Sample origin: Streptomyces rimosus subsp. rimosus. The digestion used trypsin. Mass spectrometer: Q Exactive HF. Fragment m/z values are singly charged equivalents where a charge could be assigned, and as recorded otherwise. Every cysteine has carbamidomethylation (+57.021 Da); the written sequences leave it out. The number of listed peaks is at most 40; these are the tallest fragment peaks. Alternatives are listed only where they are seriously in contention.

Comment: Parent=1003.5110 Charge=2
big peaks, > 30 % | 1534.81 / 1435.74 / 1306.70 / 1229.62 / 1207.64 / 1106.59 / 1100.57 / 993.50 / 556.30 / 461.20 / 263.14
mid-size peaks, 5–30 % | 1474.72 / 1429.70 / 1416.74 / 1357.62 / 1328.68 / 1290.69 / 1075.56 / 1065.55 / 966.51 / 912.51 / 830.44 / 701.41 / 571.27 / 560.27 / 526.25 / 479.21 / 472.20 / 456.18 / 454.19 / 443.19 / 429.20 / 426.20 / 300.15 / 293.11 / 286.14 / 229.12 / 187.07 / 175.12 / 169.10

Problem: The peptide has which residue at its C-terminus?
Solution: Arginine, written R.

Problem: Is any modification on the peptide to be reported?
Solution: No reportable modification.

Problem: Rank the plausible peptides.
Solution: LGDGEVEVTLYEEQAVVR
Confidence: 0.99
Close rivals: none

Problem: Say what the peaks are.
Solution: 1207.64 [y10] | 1435.74 [y12] | 993.50 [y8] | 1306.70 [y11] | 1534.81 [y13] | 1106.59 [y9] | 175.12 [y1] | 830.44 [y7] | 293.11 [int YE] | 286.14 [b3] | 472.20 [b5] | 229.12 [int EV] | 454.19 [b5-H2O] | 571.27 [b6] | 187.07 [int GE]